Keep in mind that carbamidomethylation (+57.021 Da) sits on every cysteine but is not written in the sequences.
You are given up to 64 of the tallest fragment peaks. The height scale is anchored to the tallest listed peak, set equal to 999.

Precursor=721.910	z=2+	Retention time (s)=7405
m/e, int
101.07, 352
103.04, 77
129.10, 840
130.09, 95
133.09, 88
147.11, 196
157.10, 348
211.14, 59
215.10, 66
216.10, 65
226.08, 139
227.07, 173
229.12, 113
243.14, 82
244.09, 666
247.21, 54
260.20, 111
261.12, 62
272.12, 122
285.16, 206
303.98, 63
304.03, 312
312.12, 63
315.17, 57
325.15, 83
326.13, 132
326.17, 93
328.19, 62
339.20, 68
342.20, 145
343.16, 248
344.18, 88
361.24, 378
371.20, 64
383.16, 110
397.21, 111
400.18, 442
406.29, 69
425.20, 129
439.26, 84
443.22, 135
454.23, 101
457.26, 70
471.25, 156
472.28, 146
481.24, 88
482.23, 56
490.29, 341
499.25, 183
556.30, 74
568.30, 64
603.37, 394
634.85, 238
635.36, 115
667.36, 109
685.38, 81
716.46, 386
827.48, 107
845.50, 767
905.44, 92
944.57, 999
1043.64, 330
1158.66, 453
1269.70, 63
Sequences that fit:
1) GVQDVVEILETLK (confidence 0.99)
Theoretical neutral mass: 1441.8028 Da
Bond coverage: 11 of 12
Organism: Helicobacter cinaedi
Precursor neutral mass: 1441.805 Da
Order not fixed by the main ion series: G1-V2
Explained peaks: imm Q at 101.07, a2 at 129.10, y1-NH3 at 130.09, y1 at 147.11, b2 at 157.10, internal-DV at 215.10, internal-QD-CO at 216.10, internal-VE at 229.12, internal-EI at 243.14, internal-QD at 244.09, y2 at 260.20, b3 at 285.16, internal-LET-H2O at 326.17, internal-VVE at 328.19, internal-VEI at 342.20, internal-VQD at 343.16, internal-LET at 344.18, y3 at 361.24, b4-NH3 at 383.16, b4 at 400.18, internal-DVVE at 443.22, internal-ILET at 457.26, y4-H2O at 472.28, b5-H2O at 481.24, b5-NH3 at 482.23, y4 at 490.29, b5 at 499.25, y5 at 603.37, y11-H2O++ at 634.85, y6 at 716.46, y7-H2O at 827.48, y7 at 845.50, y8 at 944.57, y9 at 1043.64, y10 at 1158.66, y11-NH3 at 1269.70

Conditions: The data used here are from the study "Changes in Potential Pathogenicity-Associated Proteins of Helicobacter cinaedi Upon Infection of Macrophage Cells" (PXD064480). Sample source (organism): Helicobacter cinaedi CCUG 18818 = ATCC BAA-847. Experimental condition: strain: ATCC BAA-847. Cleavage enzyme: trypsin. Spectrometer: Q Exactive HF.